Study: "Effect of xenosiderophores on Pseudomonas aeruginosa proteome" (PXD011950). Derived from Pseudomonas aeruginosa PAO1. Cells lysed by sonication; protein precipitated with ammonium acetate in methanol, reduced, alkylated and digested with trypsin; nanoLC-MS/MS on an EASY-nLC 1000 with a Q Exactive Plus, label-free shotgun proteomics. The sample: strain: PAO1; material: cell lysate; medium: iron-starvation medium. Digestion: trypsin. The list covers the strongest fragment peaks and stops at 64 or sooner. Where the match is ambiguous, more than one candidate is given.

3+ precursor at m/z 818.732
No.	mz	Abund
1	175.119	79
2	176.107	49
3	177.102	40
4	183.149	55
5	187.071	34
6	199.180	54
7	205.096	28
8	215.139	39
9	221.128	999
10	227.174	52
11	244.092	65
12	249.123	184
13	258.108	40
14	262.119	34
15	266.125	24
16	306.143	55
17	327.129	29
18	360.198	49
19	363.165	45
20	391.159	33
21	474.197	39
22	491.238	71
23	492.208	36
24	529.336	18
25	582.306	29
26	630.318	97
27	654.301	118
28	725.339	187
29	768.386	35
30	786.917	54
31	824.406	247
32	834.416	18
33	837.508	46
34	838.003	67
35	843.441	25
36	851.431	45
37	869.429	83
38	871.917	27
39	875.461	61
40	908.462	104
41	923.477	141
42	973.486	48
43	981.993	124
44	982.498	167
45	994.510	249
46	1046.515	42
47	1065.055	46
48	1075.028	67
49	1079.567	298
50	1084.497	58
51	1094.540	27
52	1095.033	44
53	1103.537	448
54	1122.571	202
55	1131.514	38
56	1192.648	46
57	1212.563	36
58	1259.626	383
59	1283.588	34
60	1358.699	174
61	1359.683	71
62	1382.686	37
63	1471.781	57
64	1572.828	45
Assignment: TFGGEFNETLVHQAVVAYMAGGR [near certain, 99%]
Mods: none | Formula: C109H164N30O33S | Share of listed intensity explained: 78% | Cleavages seen: 19 of 22 | From protein: Large ribosomal subunit protein uL4 (rplD, Q9HWD6) | Protein positions: 17-39 | Organism: Pseudomonas aeruginosa | Neutral mass: 2453.174 Da | Order taken from the database: T1-F2, A20-G22
Labelled peaks: {"a2": 221.128, "y21++": 1103.537, "y12": 1259.626, "y10": 994.510, "y8": 824.406, "y11": 1122.571, "y7": 725.339, "b2": 249.123, "y13": 1358.699, "y18++ isotope": 982.498, "y9": 923.477, "y18++": 981.993, "y6": 654.301, "y17++": 908.462, "y12++": 630.318, "y1": 175.119, "y5": 491.238, "y20++": 1075.028, "int. NE": 244.092, "y14": 1471.781, "b3": 306.143, "y15++": 786.917, "y4": 360.198, "y16++": 851.431, "b4": 363.165, "y15": 1572.828, "y21-NH3++": 1095.033, "y19++": 1046.515, "int. FG-CO": 177.102, "int. TL": 215.139, "b5-H2O": 474.197, "b5": 492.208, "int. FN": 262.119, "int. GE": 187.071, "int. EFN": 391.159, "int. FG": 205.096, "y21-H2O++": 1094.540, "int. HQ": 266.125}